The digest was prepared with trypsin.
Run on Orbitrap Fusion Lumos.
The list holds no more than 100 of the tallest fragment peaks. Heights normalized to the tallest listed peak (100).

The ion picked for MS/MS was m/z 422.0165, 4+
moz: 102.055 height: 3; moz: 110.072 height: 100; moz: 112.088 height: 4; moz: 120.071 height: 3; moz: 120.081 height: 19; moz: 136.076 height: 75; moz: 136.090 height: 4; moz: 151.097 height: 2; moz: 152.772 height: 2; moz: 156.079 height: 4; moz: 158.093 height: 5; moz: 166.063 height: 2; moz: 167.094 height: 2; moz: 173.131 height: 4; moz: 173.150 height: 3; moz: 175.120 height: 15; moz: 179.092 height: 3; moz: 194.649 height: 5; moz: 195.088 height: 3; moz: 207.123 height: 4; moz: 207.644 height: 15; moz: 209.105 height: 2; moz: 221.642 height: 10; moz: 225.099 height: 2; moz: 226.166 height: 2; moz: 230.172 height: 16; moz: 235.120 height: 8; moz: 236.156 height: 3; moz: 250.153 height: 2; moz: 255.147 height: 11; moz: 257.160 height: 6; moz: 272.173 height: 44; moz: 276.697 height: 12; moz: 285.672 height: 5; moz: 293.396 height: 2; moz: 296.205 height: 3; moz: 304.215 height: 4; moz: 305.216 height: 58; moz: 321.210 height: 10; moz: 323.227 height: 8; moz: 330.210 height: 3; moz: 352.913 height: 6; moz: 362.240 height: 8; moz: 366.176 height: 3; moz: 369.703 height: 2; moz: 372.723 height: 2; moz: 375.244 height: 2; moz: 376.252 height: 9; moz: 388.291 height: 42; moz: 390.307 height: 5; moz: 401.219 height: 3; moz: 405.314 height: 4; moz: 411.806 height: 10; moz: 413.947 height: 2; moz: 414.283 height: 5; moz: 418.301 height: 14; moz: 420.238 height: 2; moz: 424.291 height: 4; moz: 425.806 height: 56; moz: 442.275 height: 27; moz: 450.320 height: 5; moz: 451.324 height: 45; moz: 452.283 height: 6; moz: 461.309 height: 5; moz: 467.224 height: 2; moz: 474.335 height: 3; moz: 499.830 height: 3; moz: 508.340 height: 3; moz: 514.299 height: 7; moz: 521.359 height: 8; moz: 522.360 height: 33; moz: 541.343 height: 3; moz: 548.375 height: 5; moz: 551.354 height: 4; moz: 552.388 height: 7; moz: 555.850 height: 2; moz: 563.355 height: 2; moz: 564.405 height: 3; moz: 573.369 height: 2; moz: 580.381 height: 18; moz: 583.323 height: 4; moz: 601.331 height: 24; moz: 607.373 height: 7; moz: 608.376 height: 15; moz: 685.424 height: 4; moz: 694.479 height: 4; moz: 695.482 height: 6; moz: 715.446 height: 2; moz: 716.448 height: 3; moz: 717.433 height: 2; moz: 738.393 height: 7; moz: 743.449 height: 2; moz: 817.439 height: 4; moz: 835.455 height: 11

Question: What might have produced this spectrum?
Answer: {"[+304.2071]-LK[+304.2071]PHSLEPR": "99%"}

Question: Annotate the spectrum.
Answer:
m/z 102.055: imm(E)
m/z 110.072: imm(H)
m/z 112.088: imm(R-NH3)
m/z 158.093: y1-NH3
m/z 175.120: y1
m/z 255.147: y2-NH3
m/z 272.173: y2
m/z 305.216: whole tag
m/z 362.240: b4^3+
m/z 369.703: y6^2+
m/z 390.307: a1
m/z 401.219: y3
m/z 418.301: b1
m/z 425.806: b2^2+
m/z 467.224: internal-HSLE
m/z 474.335: b3^2+
m/z 514.299: y4
m/z 583.323: y5-H2O
m/z 601.331: y5
m/z 738.393: y6
m/z 817.439: y7-H2O
m/z 835.455: y7

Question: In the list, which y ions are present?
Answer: y1, y2, y3, y4, y5, y6 and y7.